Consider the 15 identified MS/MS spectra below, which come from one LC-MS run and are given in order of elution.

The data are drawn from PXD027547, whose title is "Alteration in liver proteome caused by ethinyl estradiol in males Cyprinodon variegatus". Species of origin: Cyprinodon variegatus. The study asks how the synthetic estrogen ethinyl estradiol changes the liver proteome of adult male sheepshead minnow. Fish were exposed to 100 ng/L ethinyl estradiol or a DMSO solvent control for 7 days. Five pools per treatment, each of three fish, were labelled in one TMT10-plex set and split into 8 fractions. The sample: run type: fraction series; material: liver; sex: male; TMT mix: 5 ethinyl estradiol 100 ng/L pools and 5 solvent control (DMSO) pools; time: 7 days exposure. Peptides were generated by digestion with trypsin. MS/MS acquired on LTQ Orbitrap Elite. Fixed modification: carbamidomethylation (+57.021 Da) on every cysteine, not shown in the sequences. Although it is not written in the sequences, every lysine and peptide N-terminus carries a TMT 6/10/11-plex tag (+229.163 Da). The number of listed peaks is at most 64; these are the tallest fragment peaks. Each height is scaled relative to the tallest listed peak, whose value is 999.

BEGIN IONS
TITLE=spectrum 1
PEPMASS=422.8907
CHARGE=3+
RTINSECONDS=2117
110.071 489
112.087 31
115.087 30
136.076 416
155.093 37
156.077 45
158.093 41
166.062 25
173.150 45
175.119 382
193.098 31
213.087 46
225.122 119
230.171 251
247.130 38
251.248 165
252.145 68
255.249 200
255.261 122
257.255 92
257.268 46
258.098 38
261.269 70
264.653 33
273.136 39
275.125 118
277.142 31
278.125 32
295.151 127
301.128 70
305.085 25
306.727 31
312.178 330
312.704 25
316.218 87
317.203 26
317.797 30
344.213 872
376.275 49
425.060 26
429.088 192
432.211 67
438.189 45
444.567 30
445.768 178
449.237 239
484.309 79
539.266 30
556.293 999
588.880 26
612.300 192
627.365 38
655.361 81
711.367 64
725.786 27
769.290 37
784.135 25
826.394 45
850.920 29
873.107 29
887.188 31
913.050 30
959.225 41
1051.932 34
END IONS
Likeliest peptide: NPDVYHHR
Reliability: 0.99
Competing matches: none in contention
Modified residues: only the fixed ones
Monoisotopic mass: 1265.6468 Da
Precursor mass error: +2.7 ppm
Peak annotations:
110.071,imm(H)
112.087,imm(R-NH3)
136.076,imm(Y)
158.093,y(1)-NH3
175.119,y(1)
213.087,internal PD
225.122,y(3)++
230.171,tag ion
247.130,internal HH-CO
273.136,internal YH-CO
275.125,internal HH
295.151,y(2)-NH3
301.128,internal YH
312.178,y(2)
316.218,a(1)
344.213,b(1)
432.211,y(3)-NH3
438.189,internal YHH
449.237,y(3)
539.266,b(3)-NH3
556.293,b(3)
612.300,y(4)
627.365,a(4)
655.361,b(4)
711.367,y(5)
826.394,y(6)

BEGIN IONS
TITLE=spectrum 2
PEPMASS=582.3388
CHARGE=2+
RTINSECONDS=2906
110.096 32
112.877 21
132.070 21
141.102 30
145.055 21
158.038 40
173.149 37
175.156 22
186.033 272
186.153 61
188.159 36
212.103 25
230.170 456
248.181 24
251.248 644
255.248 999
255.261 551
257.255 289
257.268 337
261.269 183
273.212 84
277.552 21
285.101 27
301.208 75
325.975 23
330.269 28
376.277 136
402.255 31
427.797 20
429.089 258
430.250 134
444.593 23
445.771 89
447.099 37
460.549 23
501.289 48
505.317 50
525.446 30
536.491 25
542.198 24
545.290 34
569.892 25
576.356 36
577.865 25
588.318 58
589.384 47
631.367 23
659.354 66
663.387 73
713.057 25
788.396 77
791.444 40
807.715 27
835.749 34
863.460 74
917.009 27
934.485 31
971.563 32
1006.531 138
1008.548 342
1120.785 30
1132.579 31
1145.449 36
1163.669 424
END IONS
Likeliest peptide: AEASAEK
Reliability: 0.90
Competing matches: none in contention
Modified residues: only the fixed ones
Monoisotopic mass: 1162.6599 Da
Precursor mass error: +2.7 ppm
Peak annotations:
230.170,tag ion
273.212,a(1)
301.208,b(1)
376.277,y(1)
402.255,a(2)
430.250,b(2)
501.289,b(3)
505.317,y(2)
576.356,y(3)
588.318,b(4)
659.354,b(5)
663.387,y(4)
788.396,b(6)
863.460,y(6)
1163.669,parent

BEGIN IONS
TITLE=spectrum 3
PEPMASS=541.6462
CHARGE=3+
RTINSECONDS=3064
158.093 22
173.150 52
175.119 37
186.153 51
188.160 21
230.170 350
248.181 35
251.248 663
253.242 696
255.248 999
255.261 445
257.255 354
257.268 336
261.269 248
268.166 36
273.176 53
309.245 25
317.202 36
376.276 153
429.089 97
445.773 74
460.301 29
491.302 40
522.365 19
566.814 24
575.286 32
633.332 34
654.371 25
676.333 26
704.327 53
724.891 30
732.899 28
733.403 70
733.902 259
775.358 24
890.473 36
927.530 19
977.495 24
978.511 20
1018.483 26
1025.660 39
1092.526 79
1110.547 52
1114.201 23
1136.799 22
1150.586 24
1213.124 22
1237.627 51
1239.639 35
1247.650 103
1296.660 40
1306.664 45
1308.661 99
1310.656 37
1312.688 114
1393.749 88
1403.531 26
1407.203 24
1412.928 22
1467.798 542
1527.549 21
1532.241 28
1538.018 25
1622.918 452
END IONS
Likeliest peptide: SEEEAKDK
Reliability: 0.90
Competing matches: none in contention
Modified residues: only the fixed ones
Monoisotopic mass: 1621.9132 Da
Precursor mass error: +2.2 ppm
Protein's organism: Cyprinodon variegatus
Peak annotations:
230.170,tag ion
317.202,b(1)
376.276,y(1)
460.301,y(4)++
491.302,y(2)
566.814,b(6)++
575.286,b(3)
676.333,a(4)
704.327,b(4)
1247.650,b(7)
1622.918,parent

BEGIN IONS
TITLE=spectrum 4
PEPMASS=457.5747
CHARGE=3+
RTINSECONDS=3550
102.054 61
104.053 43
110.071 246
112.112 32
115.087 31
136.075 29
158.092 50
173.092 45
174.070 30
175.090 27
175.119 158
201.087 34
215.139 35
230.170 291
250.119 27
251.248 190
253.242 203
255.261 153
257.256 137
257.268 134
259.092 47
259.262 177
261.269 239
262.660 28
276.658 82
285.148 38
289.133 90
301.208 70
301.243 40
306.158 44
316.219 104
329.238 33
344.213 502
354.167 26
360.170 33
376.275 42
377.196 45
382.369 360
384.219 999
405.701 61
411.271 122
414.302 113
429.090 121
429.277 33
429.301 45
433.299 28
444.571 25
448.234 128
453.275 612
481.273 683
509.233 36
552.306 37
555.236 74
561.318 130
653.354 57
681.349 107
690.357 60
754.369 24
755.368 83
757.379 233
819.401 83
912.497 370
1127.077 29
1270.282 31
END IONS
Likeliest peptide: NHAEELAAMR
Reliability: 0.99
Competing matches: none in contention
Modified residues: only the fixed ones
Monoisotopic mass: 1369.6975 Da
Precursor mass error: +3.5 ppm
Peak annotations:
102.054,imm(E)
104.053,imm(M)
110.071,imm(H)
158.092,y(1)-NH3
175.119,y(1)
230.170,tag ion
276.658,b(3)++
289.133,y(2)-NH3
306.158,y(2)
316.219,a(1)
344.213,b(1)
360.170,y(3)-NH3
377.196,y(3)
405.701,b(5)++
448.234,y(4)
453.275,a(2)
481.273,b(2)
552.306,b(3)
561.318,y(5)
653.354,a(4)
681.349,b(4)
690.357,y(6)
819.401,y(7)

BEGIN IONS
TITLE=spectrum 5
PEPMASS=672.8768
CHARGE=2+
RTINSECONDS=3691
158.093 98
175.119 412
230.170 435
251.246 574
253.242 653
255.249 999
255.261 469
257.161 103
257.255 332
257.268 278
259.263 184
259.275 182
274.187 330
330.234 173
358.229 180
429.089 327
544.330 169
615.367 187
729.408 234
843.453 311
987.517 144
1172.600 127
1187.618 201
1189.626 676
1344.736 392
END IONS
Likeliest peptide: QSVANNVEVR
Reliability: 0.99
Competing matches: none in contention
Modified residues: only the fixed ones
Monoisotopic mass: 1343.7360 Da
Precursor mass error: +2.3 ppm
Peak annotations:
158.093,y(1)-NH3
175.119,y(1)
230.170,tag ion
257.161,y(2)-NH3
274.187,y(2)
330.234,a(1)
358.229,b(1)
544.330,b(3)
615.367,b(4)
729.408,b(5)
843.453,b(6)
987.517,y(9)
1344.736,parent

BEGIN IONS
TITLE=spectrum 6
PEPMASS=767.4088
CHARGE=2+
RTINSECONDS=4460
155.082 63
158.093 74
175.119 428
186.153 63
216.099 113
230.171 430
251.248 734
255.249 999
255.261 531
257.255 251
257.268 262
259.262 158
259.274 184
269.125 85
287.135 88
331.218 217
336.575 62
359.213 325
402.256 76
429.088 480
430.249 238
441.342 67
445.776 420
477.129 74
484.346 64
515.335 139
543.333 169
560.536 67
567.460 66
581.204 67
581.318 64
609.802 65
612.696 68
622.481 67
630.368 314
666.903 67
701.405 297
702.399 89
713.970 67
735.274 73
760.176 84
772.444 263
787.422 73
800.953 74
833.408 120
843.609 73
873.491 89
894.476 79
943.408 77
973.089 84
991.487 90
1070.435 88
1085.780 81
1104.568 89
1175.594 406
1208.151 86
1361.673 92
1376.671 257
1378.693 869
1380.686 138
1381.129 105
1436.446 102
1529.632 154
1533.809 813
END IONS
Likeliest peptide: EALSAATSQAAER
Reliability: 0.99
Competing matches: none in contention
Modified residues: only the fixed ones
Monoisotopic mass: 1532.7997 Da
Precursor mass error: +2.2 ppm
Peak annotations:
158.093,y(1)-NH3
175.119,y(1)
230.171,tag ion
287.135,y(2)-NH3
331.218,a(1)
359.213,b(1)
402.256,a(2)
430.249,b(2)
515.335,a(3)
543.333,b(3)
630.368,b(4)
701.405,b(5)
772.444,b(6)
833.408,y(8)
873.491,b(7)
991.487,y(10)
1104.568,y(11)
1175.594,y(12)
1533.809,parent

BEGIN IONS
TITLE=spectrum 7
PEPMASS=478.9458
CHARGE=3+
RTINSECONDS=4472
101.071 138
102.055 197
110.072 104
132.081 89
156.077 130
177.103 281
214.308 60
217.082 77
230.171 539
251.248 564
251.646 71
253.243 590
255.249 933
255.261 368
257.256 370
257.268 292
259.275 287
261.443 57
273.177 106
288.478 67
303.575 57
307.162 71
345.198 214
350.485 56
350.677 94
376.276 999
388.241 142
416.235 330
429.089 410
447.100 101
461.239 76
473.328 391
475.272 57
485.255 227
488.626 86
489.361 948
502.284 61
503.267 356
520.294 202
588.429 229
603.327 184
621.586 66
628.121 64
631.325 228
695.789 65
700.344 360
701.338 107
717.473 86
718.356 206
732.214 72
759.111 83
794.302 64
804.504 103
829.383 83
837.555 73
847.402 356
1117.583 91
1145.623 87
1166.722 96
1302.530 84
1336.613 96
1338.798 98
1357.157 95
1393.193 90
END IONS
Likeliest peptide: DASQSEVIK
Reliability: 0.99
Competing matches: none in contention
Modified residues: only the fixed ones
Monoisotopic mass: 1433.8132 Da
Precursor mass error: +1.7 ppm
Protein's organism: Cyprinodon variegatus
Peak annotations:
101.071,imm(Q)
102.055,imm(E)
230.171,tag ion
345.198,b(1)
376.276,y(1)
388.241,a(2)
416.235,b(2)
475.272,a(3)
485.255,b(3)-H2O
489.361,y(2)
503.267,b(3)
588.429,y(3)
603.327,a(4)
631.325,b(4)
700.344,b(5)-H2O
701.338,b(5)-NH3
717.473,y(4)
718.356,b(5)
804.504,y(5)
829.383,b(6)-H2O
847.402,b(6)

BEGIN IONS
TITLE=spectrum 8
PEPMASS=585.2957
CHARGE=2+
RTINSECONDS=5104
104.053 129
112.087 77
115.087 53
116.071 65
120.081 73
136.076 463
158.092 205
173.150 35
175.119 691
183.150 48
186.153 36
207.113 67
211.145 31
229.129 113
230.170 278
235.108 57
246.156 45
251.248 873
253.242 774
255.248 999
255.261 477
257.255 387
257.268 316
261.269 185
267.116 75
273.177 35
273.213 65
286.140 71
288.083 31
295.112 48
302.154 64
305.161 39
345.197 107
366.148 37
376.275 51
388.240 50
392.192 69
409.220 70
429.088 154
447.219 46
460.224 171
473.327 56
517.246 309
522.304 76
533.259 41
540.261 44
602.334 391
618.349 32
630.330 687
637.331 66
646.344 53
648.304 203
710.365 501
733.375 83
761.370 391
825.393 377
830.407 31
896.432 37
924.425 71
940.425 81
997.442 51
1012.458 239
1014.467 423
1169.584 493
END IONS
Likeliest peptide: DDGLMYAR
Reliability: 0.99
Competing matches: none in contention
Modified residues: only the fixed ones
Monoisotopic mass: 1168.5749 Da
Precursor mass error: +1.6 ppm
Protein's organism: Cyprinodon variegatus
Peak annotations:
104.053,imm(M)
112.087,imm(R-NH3)
136.076,imm(Y)
158.092,y(1)-NH3
175.119,y(1)
229.129,y(2)-NH3
230.170,tag ion
246.156,y(2)
286.140,internal DGL
302.154,internal GLM
345.197,b(1)
366.148,internal MYA
392.192,y(3)-NH3
409.220,y(3)
460.224,b(2)
517.246,b(3)
540.261,y(4)
602.334,a(4)
630.330,b(4)
710.365,y(6)
733.375,a(5)
761.370,b(5)
825.393,y(7)
1169.584,parent

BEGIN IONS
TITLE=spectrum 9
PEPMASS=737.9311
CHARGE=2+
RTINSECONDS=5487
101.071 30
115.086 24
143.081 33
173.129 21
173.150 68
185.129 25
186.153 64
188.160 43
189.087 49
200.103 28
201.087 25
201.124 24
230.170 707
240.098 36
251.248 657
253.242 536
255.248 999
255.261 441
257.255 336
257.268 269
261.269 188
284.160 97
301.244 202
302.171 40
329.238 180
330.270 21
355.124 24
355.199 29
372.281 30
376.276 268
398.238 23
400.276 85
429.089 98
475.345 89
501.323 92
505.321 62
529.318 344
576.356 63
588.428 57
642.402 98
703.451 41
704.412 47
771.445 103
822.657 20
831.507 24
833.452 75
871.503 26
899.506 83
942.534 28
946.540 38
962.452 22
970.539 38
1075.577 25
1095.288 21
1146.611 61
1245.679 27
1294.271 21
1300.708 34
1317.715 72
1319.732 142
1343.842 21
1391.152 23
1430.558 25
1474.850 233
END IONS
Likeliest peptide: VAEIEQAEK
Reliability: 0.99
Competing matches: none in contention
Modified residues: only the fixed ones
Monoisotopic mass: 1473.8445 Da
Precursor mass error: +2.2 ppm
Peak annotations:
101.071,imm(Q)
230.170,tag ion
301.244,a(1)
329.238,b(1)
372.281,a(2)
376.276,y(1)
400.276,b(2)
501.323,a(3)
505.321,y(2)
529.318,b(3)
576.356,y(3)
642.402,b(4)
704.412,y(4)
771.445,b(5)
833.452,y(5)
871.503,a(6)
899.506,b(6)
946.540,y(6)
970.539,b(7)
1075.577,y(7)
1146.611,y(8)
1474.850,parent

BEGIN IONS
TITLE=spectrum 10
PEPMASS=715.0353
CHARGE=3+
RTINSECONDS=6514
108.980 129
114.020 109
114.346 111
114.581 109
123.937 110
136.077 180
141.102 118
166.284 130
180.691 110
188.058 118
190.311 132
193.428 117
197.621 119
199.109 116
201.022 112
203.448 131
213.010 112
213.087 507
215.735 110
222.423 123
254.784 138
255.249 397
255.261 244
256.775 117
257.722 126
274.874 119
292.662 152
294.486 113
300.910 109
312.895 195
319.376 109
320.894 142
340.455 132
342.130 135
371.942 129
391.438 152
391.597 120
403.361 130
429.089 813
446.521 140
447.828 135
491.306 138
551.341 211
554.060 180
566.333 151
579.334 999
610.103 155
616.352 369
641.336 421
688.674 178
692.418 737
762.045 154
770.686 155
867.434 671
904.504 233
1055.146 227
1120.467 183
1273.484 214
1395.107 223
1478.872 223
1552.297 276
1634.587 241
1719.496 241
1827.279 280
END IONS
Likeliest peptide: VSYIPDETAAPEGPPTGGR
Reliability: 0.90
Competing matches: none in contention
Modified residues: only the fixed ones
Monoisotopic mass: 2142.0796 Da
Precursor mass error: +2.1 ppm
Protein's organism: Cyprinodon variegatus
Peak annotations:
136.077,imm(Y)
292.662,y(6)++
342.130,internal PDE
551.341,a(3)
579.334,b(3)
641.336,y(7)
692.418,b(4)
867.434,y(9)
904.504,b(6)

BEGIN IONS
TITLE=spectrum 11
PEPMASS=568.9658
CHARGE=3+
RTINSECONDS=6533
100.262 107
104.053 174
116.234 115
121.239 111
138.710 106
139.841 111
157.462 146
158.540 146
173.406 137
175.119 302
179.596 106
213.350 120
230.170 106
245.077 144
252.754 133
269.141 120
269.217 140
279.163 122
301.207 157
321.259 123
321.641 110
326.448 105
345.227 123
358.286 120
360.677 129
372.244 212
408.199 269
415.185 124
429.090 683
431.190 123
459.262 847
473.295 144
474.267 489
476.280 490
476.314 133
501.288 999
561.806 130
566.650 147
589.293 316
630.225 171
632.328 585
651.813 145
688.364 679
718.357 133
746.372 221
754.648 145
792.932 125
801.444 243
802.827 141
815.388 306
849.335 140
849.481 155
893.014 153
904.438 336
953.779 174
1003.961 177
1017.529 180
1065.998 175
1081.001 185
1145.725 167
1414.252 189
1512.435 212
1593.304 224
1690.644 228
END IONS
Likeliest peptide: ATEMNGALVDEAVR
Reliability: 0.99
Competing matches: none in contention
Modified residues: only the fixed ones
Monoisotopic mass: 1703.8715 Da
Precursor mass error: +2.4 ppm
Protein's organism: Cyprinodon variegatus
Peak annotations:
104.053,imm(M)
175.119,y(1)
230.170,tag ion
301.207,b(1)
345.227,y(3)
415.185,internal VDEA
474.267,y(4)
589.293,y(5)
688.364,y(6)
801.444,y(7)
815.388,b(6)-H2O
904.438,b(7)
1017.529,b(8)

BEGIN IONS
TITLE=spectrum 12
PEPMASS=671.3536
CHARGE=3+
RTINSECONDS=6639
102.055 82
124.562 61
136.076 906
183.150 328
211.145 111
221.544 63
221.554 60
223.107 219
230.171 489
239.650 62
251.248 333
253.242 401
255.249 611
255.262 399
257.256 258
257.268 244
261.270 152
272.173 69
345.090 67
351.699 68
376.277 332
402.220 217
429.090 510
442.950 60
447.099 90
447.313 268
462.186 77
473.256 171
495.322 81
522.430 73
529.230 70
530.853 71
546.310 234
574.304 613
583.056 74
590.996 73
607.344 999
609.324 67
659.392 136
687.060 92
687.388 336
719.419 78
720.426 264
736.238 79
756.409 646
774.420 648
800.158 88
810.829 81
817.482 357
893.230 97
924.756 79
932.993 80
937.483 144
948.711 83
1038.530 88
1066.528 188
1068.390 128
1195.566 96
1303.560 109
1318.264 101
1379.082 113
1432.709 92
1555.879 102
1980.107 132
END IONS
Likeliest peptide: GDATLSYEEPICAK
Reliability: 0.99
Competing matches: none in contention
Modified residues: only the fixed ones
Monoisotopic mass: 2011.0338 Da
Precursor mass error: +2.6 ppm
Protein's organism: Cyprinodon variegatus
Peak annotations:
102.055,imm(E)
136.076,imm(Y)
183.150,internal PI-CO
211.145,internal PI
230.171,tag ion
376.277,y(1)
402.220,b(2)
447.313,y(2)
473.256,b(3)
546.310,a(4)
574.304,b(4)
607.344,y(3)
659.392,a(5)
687.388,b(5)
720.426,y(4)
756.409,b(6)-H2O
774.420,b(6)
817.482,y(5)
937.483,b(7)
1038.530,a(8)
1066.528,b(8)
1195.566,b(9)

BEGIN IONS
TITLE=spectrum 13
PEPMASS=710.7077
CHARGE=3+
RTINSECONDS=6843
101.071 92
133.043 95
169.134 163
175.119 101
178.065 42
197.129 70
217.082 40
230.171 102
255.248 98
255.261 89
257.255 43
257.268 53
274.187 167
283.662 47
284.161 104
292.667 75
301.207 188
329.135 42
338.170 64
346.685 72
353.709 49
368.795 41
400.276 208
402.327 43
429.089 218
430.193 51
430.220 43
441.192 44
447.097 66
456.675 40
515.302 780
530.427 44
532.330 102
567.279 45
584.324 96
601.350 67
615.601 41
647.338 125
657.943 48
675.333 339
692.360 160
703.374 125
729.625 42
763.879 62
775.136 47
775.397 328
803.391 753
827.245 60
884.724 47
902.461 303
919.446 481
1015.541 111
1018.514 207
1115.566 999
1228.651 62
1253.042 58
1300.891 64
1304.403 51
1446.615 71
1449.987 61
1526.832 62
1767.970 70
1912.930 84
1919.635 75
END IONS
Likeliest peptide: AVDCQVLPVSEATQEVR
Reliability: 0.99
Competing matches: none in contention
Modified residues: only the fixed ones
Monoisotopic mass: 2129.0990 Da
Precursor mass error: +1.1 ppm
Protein's organism: Cyprinodon variegatus
Peak annotations:
101.071,imm(Q)
133.043,imm(C(cam))
169.134,internal PV-CO
175.119,y(1)
197.129,internal PV
217.082,internal SE
230.171,tag ion
274.187,y(2)
284.161,internal PVS
301.207,b(1)
400.276,b(2)
430.193,internal EATQ
515.302,b(3)
647.338,a(4)
675.333,b(4)
703.374,y(6)
775.397,a(5)
803.391,b(5)
902.461,b(6)
919.446,y(8)
1015.541,b(7)
1018.514,y(9)
1115.566,y(10)
1228.651,y(11)

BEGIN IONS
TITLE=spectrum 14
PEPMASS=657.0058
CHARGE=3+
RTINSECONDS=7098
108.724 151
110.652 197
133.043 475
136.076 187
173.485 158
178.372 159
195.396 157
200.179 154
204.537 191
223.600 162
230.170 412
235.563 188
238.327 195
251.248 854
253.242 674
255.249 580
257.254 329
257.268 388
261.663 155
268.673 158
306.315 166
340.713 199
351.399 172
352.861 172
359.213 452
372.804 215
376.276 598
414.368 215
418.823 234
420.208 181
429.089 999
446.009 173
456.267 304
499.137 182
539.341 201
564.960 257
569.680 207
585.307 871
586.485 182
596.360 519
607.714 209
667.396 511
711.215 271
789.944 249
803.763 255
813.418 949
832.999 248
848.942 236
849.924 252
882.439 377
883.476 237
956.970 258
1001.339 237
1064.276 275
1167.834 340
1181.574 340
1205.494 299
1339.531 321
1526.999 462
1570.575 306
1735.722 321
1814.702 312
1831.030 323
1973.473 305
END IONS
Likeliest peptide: EPEIDCLSEAGYK
Reliability: 0.99
Competing matches: none in contention
Modified residues: only the fixed ones
Monoisotopic mass: 1967.9916 Da
Precursor mass error: +2.0 ppm
Peak annotations:
133.043,imm(C(cam))
136.076,imm(Y)
230.170,tag ion
261.663,y(2)-NH3++
359.213,b(1)
376.276,y(1)
456.267,b(2)
539.341,y(2)
585.307,b(3)
596.360,y(3)
667.396,y(4)
813.418,b(5)
883.476,y(6)

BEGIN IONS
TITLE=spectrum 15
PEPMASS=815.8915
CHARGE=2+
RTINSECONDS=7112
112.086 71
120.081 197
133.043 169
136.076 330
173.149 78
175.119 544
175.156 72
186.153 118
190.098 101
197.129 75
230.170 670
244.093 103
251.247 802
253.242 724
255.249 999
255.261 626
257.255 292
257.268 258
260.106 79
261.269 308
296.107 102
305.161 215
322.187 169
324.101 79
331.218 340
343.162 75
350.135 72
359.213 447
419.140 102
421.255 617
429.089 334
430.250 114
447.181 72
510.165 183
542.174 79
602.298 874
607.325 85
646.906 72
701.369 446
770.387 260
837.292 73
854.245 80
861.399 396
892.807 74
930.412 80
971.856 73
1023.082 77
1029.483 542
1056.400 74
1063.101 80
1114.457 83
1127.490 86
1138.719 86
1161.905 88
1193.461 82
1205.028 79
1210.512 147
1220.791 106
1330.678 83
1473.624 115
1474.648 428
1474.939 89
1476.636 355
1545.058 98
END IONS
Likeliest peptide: EAGDVCYADVFR
Reliability: 0.99
Competing matches: none in contention
Modified residues: only the fixed ones
Monoisotopic mass: 1629.7660 Da
Precursor mass error: +1.5 ppm
Protein's organism: Cyprinodon variegatus
Peak annotations:
112.086,imm(R-NH3)
120.081,imm(F)
133.043,imm(C(cam))
136.076,imm(Y)
175.119,y(1)
230.170,tag ion
244.093,internal AGD
305.161,y(2)-NH3
322.187,y(2)
331.218,a(1)
343.162,internal AGDV
350.135,internal YAD
359.213,b(1)
421.255,y(3)
430.250,b(2)
510.165,internal CYAD
602.298,b(4)
607.325,y(5)
701.369,b(5)
770.387,y(6)
861.399,b(6)
930.412,y(7)
1029.483,y(8)
1127.490,y(9)-NH3